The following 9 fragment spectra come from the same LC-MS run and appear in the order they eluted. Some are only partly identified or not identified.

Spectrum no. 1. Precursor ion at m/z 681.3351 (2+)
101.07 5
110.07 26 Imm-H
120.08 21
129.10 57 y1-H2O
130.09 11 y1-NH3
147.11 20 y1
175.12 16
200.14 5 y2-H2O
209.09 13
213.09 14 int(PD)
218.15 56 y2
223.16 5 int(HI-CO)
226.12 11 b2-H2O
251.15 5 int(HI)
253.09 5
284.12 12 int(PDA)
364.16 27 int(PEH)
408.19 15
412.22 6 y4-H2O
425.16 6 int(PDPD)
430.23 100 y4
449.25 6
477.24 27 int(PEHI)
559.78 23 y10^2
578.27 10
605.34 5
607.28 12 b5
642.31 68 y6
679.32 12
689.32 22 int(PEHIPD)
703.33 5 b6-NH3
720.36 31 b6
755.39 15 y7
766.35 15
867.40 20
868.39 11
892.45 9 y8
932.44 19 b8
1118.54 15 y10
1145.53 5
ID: DKPEHIPDPDAK
ID confidence: 99%
Runners-up: none
Elemental formula: C59H92N16O21 | Precursor neutral mass: 1360.656 Da | Residues the ladder does not order: D1-K2, P3-E4, P7-D8, P9-D10

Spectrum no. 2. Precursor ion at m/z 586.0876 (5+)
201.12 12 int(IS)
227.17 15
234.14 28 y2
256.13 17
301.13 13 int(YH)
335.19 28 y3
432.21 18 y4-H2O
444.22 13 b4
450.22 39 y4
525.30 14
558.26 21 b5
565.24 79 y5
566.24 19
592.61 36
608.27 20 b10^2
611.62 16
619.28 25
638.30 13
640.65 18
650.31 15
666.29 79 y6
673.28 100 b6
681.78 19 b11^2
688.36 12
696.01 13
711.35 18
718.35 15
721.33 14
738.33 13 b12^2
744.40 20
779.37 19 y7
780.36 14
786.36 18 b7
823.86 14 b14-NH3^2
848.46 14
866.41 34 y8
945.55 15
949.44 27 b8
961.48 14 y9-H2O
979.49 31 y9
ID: TREGNDLYHEM[Oxidation]ITSK[Carbamidomethyl]VISLTDDTSK
ID confidence: 70%
Runners-up: other (30%)
Precursor neutral mass: 2925.402 Da

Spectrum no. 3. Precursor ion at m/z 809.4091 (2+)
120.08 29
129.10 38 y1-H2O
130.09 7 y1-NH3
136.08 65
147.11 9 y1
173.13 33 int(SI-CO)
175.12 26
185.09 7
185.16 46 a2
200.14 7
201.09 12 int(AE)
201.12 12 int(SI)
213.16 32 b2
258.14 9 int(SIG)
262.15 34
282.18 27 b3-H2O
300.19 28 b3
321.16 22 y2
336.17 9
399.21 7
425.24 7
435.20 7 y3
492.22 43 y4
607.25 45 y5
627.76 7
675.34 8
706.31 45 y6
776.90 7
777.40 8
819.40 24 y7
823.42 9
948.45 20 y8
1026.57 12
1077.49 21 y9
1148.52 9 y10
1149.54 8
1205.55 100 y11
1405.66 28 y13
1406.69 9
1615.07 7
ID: LVSIGAEEIVDGNC[Propionamide]K
ID confidence: 90%
Runners-up: none
Elemental formula: C68H116N18O25S | Precursor neutral mass: 1616.804 Da | Residues the ladder does not order: L1-V2

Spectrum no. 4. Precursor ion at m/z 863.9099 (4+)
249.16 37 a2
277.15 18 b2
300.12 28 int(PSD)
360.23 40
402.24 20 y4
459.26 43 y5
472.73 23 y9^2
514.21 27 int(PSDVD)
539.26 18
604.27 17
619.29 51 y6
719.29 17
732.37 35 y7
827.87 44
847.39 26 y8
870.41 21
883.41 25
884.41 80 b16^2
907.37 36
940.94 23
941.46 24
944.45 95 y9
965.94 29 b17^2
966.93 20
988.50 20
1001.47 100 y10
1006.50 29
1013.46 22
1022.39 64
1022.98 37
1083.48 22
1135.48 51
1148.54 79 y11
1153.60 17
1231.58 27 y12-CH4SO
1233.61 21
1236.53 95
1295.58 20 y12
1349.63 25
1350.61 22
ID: LYPSDVDQKN[Deamidated]LHGDSPYLIM[Oxidation]FGPDIC[Carbamidomethyl]GPGTK isolated at M+1
ID confidence: 70%
Runners-up: LYPSDVDQ[Deamidated]KNLHGDSPYLIM[Oxidation]FGPDIC[Carbamidomethyl]GPGTK isolated at M+1 (20%)
Precursor neutral mass: 3451.610 Da (M+1 peak)

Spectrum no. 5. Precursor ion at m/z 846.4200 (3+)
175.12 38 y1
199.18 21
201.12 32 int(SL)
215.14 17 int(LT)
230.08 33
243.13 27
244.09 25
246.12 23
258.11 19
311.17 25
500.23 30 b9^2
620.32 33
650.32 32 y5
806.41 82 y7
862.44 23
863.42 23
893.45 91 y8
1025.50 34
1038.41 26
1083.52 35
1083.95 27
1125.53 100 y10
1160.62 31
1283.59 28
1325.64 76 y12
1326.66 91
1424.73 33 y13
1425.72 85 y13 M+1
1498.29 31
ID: TPTYGDLNHLVSLTMSGVTTC[Carbamidomethyl]LR isolated at M+1
ID confidence: 85%
Runners-up: TPTYGDLN[Deamidated]HLVSLTMSGVTTC[Carbamidomethyl]LR (5%)
Elemental formula: C108H178N30O36S2 | Precursor neutral mass: 2536.238 Da (M+1 peak) | Residues the ladder does not order: T1-H9, S12-L13, T14-M15, G17-V18, T19-L22

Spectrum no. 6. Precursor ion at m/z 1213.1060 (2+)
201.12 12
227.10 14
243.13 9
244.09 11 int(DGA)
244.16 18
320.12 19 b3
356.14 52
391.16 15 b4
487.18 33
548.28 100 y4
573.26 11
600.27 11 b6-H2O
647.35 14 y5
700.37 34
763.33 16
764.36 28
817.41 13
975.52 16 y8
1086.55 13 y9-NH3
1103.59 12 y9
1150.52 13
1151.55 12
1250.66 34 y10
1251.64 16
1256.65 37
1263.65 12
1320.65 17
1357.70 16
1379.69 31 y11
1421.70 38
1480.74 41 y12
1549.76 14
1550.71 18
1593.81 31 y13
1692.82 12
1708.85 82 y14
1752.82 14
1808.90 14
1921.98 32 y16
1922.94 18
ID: FDGALNVDLTEFQTNLVP[Oxidation]YPR
ID confidence: 35%
Runners-up: FDGALNVDLTEFQTNLVPYP[Oxidation]R (35%); other (30%)
Precursor neutral mass: 2424.197 Da

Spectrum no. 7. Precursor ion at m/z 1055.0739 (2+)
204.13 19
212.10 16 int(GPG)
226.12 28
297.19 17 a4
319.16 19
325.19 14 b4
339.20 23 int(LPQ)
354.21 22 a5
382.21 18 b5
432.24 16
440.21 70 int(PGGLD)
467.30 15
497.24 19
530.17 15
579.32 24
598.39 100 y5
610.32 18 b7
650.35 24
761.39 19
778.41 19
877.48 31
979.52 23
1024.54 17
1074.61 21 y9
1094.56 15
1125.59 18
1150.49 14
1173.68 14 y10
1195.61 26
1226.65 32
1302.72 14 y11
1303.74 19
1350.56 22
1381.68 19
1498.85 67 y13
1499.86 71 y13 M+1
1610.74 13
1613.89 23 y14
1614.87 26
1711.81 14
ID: LGPGGLDPVEVFESLPQILK isolated at M+1
ID confidence: 70%
Runners-up: other (30%)
Precursor neutral mass: 2108.133 Da (M+1 peak)

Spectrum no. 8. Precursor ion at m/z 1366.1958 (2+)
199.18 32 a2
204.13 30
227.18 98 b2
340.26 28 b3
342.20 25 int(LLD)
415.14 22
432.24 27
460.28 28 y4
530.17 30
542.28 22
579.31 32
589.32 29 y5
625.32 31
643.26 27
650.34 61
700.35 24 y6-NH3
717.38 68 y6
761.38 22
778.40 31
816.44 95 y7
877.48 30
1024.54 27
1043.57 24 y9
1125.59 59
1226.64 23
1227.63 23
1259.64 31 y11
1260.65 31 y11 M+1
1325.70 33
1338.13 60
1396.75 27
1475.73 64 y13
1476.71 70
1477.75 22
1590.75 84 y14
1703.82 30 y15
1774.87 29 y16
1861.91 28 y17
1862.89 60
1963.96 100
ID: ILLLDEATSALDSESENIVQEALEK isolated at M+1
ID confidence: 99%
Runners-up: none
Elemental formula: C117H196N28O46 | Precursor neutral mass: 2730.377 Da (M+1 peak) | Residues the ladder does not order: L4-T8, S13-E14, S15-E16, N17-I18, A22-K25

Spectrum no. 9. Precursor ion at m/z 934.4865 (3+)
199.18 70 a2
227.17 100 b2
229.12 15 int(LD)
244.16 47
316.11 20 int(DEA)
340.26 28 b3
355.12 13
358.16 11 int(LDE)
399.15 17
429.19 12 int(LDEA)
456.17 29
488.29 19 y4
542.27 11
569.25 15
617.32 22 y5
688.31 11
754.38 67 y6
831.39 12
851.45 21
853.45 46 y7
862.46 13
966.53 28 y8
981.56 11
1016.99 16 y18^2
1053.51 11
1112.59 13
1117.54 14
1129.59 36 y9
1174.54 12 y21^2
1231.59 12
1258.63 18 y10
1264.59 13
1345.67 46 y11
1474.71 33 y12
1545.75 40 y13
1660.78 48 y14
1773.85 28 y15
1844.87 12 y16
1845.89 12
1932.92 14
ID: ILILDEATSALDAESEYLVHEALER isolated at M+1
ID confidence: 99%
Runners-up: none
Elemental formula: C123H198N30O44 | Precursor neutral mass: 2800.438 Da (M+1 peak) | Residues the ladder does not order: D5-A7, T8-S9, A22-R25

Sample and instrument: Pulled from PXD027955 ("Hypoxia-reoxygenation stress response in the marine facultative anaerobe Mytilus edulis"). Organism: Mytilus edulis. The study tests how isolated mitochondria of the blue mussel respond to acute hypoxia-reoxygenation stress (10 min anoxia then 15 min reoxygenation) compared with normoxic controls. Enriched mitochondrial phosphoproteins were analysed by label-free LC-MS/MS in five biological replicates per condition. Digestive gland mitochondria; Pro-Q Diamond phosphoprotein enrichment; short SDS-PAGE, in-gel reduction, alkylation, trypsin digestion, StageTip cleanup; nano-LC reversed phase ESI-MS/MS on Q Exactive Plus, label-free. Conditions of this sample: material: digestive gland mitochondria; extract: phosphoprotein enrichment; treatment: normoxic control. Enzyme: trypsin.